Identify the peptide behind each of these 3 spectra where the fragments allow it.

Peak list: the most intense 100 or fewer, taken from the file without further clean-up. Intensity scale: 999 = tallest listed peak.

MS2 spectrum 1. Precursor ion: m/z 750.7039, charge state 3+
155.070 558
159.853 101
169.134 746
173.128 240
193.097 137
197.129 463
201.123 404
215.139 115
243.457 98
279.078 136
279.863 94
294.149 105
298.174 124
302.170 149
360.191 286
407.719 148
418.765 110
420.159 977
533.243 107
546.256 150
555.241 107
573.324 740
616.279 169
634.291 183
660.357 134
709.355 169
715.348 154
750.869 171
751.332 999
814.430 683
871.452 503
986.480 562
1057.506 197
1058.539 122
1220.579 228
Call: C(+39.99)YLITVTPVYADGPGSPESIK [leaning, 70%]
Annotated peaks:
* 420.159 = b3
* 169.134 = int(PV-CO)
* 573.324 = y5
* 814.430 = y8
* 986.480 = y10
* 871.452 = y9
* 197.129 = int(PV)
* 201.123 = int(TV)
* 360.191 = int(PVY)
* 173.128 = int(TV-CO)
* 1220.579 = y12
* 634.291 = b5
* 616.279 = b5-H2O
* 715.348 = b6-H2O
* 546.256 = int(PVYAD)
* 302.170 = int(TVT)
* 407.719 = y8++
* 279.078 = a2
* 660.357 = y6
* 298.174 = int(VTP)
* 215.139 = int(IT)
* 555.241 = int(PGSPES)
* 533.243 = b4

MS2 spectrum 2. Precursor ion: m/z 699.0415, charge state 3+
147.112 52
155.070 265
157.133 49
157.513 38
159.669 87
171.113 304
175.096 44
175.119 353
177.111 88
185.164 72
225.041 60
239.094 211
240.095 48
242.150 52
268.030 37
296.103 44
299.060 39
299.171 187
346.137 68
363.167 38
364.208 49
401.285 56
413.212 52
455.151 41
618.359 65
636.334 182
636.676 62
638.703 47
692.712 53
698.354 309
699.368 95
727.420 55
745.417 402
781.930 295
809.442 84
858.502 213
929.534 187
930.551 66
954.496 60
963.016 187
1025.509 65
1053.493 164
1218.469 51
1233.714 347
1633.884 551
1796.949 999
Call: GLQYAAQEGLLALQSELLR + a sodium ion in place of a proton (+21.982 Da) (site open) [fairly confident, 90%]
Annotated peaks:
* 1796.949 = y16
* 1633.884 = y15
* 745.417 = y6
* 175.119 = y1
* 171.113 = b2
* 781.930 = y14++
* 858.502 = y7
* 929.534 = y8
* 299.171 = b3
* 963.016 = y17++
* 1053.493 = b10
* 954.496 = y17-NH3++
* 401.285 = y3
* 242.150 = int(LQ)
* 364.208 = y6-H2O++
* 363.167 = int(QYA)

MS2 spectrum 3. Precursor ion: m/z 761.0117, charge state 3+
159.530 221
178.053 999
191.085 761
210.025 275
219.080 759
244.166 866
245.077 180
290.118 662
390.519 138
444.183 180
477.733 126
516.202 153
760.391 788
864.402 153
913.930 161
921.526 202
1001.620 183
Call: M(+15.99)AAYTDEGGKDGPEFTFTTPK picked at isotope +2 [tentative, 60%]
Annotated peaks:
* 244.166 = y2
* 191.085 = a2
* 219.080 = b2
* 290.118 = b3
* 245.077 = int(DE)
* 913.930 = y17++

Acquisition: Organism: Homo sapiens. Label-free proteomics of cerebrospinal fluid from children with bacterial meningitis, viral meningitis and non-infected hospital controls. The aim is to find proteins that distinguish bacterial meningitis from the other groups as diagnostic biomarkers. The enzyme used for digestion was trypsin. For these measurements the instrument was Q Exactive. Processing: isotope clusters collapsed and converted to charge 1; other peaks left as measured.